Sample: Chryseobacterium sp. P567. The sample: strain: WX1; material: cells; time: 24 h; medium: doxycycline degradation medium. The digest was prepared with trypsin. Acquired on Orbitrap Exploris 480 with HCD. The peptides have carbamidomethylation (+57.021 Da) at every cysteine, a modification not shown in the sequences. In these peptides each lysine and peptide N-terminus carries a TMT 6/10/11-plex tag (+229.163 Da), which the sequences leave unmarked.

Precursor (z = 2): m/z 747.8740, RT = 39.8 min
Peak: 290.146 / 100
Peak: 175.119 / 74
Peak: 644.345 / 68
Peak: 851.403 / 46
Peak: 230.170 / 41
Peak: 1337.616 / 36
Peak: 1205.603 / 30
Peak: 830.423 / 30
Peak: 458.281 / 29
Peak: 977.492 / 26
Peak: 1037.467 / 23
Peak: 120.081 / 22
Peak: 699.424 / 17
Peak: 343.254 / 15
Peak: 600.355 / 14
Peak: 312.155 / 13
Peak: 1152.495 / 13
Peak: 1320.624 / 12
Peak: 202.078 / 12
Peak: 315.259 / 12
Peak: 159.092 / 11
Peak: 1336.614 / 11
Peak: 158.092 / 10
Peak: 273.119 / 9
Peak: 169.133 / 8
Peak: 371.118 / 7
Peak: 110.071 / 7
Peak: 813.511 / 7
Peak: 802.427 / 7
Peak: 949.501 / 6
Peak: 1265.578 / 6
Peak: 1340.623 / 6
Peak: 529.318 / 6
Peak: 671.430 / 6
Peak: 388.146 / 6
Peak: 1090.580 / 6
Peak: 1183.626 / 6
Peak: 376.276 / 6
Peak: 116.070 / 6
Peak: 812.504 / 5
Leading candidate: LDADWFIDDR (99%)
Chemical formula: C65[13C]4H100N15[15N]O21
Monoisotopic mass: 1493.7353 Da
Order taken from the database: none
Annotation:
Peak: 290.146 / 100 "y2"
Peak: 175.119 / 74 "y1"
Peak: 644.345 / 68 "b4"
Peak: 851.403 / 46 "y6"
Peak: 230.170 / 41 "tag ion"
Peak: 1337.616 / 36 "unassigned"
Peak: 1205.603 / 30 "b8"
Peak: 830.423 / 30 "b5"
Peak: 458.281 / 29 "b2"
Peak: 977.492 / 26 "b6"
Peak: 1037.467 / 23 "y8"
Peak: 120.081 / 22 "Imm-F"
Peak: 699.424 / 17 "unassigned"
Peak: 343.254 / 15 "b1"
Peak: 600.355 / 14 "unassigned"
Peak: 312.155 / 13 "unassigned"
Peak: 1152.495 / 13 "y9"
Peak: 1320.624 / 12 "b9"
Peak: 202.078 / 12 "unassigned"
Peak: 315.259 / 12 "a1"
Peak: 159.092 / 11 "Imm-W"
Peak: 1336.614 / 11 "unassigned"
Peak: 158.092 / 10 "y1-NH3"
Peak: 273.119 / 9 "y2-NH3"
Peak: 169.133 / 8 "unassigned"
Peak: 371.118 / 7 "unassigned"
Peak: 110.071 / 7 "unassigned"
Peak: 813.511 / 7 "unassigned"
Peak: 802.427 / 7 "a5"
Peak: 949.501 / 6 "a6"
Peak: 1265.578 / 6 "unassigned"
Peak: 1340.623 / 6 "unassigned"
Peak: 529.318 / 6 "b3"
Peak: 671.430 / 6 "unassigned"
Peak: 388.146 / 6 "y3-NH3"
Peak: 1090.580 / 6 "b7"
Peak: 1183.626 / 6 "unassigned"
Peak: 376.276 / 6 "unassigned"
Peak: 116.070 / 6 "unassigned"
Peak: 812.504 / 5 "unassigned"